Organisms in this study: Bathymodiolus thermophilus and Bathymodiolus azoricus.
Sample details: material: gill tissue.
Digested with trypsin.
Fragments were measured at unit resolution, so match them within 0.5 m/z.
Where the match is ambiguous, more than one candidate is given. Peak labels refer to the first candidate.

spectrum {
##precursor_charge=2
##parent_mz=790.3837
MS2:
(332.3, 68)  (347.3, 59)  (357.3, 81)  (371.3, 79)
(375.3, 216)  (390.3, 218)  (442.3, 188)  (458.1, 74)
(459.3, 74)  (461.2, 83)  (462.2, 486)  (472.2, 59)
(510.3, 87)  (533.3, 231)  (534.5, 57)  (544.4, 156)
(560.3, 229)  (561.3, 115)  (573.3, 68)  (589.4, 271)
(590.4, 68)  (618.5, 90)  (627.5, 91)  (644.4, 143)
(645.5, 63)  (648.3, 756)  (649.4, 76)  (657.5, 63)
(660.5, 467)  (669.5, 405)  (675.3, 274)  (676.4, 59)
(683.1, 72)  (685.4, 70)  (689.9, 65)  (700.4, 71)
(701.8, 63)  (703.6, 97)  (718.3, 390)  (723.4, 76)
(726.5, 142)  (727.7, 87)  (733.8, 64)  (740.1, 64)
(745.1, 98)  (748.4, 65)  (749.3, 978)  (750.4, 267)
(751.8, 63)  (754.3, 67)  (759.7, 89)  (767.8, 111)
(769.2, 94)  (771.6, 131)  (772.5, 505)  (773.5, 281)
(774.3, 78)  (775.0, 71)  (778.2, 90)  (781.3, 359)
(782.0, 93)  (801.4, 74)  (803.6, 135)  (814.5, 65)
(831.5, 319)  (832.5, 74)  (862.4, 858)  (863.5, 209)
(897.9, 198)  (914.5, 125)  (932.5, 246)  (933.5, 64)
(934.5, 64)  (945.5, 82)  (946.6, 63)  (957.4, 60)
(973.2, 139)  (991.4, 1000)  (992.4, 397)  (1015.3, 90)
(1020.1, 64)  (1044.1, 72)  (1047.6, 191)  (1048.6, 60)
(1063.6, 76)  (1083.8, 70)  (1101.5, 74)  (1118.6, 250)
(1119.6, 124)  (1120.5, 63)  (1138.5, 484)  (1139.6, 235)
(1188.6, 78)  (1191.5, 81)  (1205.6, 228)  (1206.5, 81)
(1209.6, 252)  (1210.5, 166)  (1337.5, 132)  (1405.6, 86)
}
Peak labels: {"b3": 371.3, "y3 or y7 2+": 375.3, "b4": 442.3, "y4": 462.2, "y5": 533.3, "y5 M+1": 534.5, "b5": 589.4, "b5 M+1": 590.4, "y6": 648.3, "y6 M+1": 649.4, "y12-H2O 2+": 660.5, "y12 2+": 669.5, "b6-H2O": 700.4, "b6": 718.3, "y13 2+": 733.8, "y7": 749.3, "y7 M+1": 750.4, "p-H2O 2+": 781.3, "b7-NH3": 814.5, "b7": 831.5, "b7 M+1": 832.5, "y8": 862.4, "y8 M+1": 863.5, "b8-H2O": 914.5, "b8": 932.5, "b8 M+1": 933.5, "y9": 991.4, "y9 M+1": 992.4, "b9": 1047.6, "b9 M+1": 1048.6, "b10-NH3": 1101.5, "b10": 1118.6, "b10 M+1": 1119.6, "y10": 1138.5, "y10 M+1": 1139.6, "b11-NH3": 1188.6, "b11": 1205.6, "b11 M+1": 1206.5, "y11": 1209.6, "y11 M+1": 1210.5, "y12": 1337.5, "b13": 1405.6}
Possible peptides:
  IEQAFELTDASAER [0.99]
Modifications: none
Chemical formula: C67H106N18O26
Mass error: +0.2 ppm
Cleavages seen: 12 of 13
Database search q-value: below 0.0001
Measured neutral mass: 1578.753 Da
Residues whose order the peaks leave open: A12-E13